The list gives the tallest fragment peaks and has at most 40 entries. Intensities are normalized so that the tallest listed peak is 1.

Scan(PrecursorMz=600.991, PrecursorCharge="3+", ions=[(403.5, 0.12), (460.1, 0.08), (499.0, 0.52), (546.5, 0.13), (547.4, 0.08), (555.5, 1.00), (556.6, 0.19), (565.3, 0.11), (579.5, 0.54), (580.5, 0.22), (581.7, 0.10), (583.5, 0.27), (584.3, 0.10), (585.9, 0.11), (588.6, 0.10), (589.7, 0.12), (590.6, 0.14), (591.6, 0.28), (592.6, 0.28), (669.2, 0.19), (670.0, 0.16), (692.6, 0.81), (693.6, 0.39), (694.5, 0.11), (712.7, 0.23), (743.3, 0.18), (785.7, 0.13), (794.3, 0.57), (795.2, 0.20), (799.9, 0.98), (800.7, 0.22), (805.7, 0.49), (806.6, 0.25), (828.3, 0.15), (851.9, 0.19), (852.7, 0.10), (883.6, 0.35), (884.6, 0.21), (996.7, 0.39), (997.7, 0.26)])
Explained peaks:
  403.5 y7²⁺
  460.1 y8²⁺
  499.0 b8²⁺
  546.5 b9-H2O²⁺
  555.5 b9²⁺
  579.5 y5
  580.5 y5 isotope
  692.6 y6
  693.6 y6 isotope
  743.3 b12²⁺
  799.9 b13²⁺
  805.7 y7
  806.6 y7 isotope
  828.3 b14²⁺
  883.6 b7
  884.6 b7 isotope
  996.7 b8
  997.7 b8 isotope
Best candidate: RVDYSFDILLDFLGK
Probability: 0.99
Modifications: none
Molecular formula: C85H129N19O24
Calculated mass: 1799.9458 Da
Share of listed intensity explained: 64%
Bonds covered: 7 of 14
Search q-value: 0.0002
Source protein: Activator of Hsp90 ATPase AHSA1-like N-terminal domain-containing protein (SELMODRAFT_416571, D8RZQ8)
Location: 117-131
Measured neutral mass: 1799.951 Da
Order not fixed by the main ion series: R1-D7, D11-F12

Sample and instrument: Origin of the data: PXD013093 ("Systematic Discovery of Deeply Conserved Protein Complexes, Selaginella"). The material is from Selaginella moellendorffii. Recorded for this sample: run type: fraction series; material: green tissue; extract: native protein extract, size exclusion chromatography; fraction: SEC fraction 23. The protein sample was treated with trypsin for digestion. Acquired on Orbitrap Fusion Lumos. MS2 resolution: low (0.5 m/z tolerance).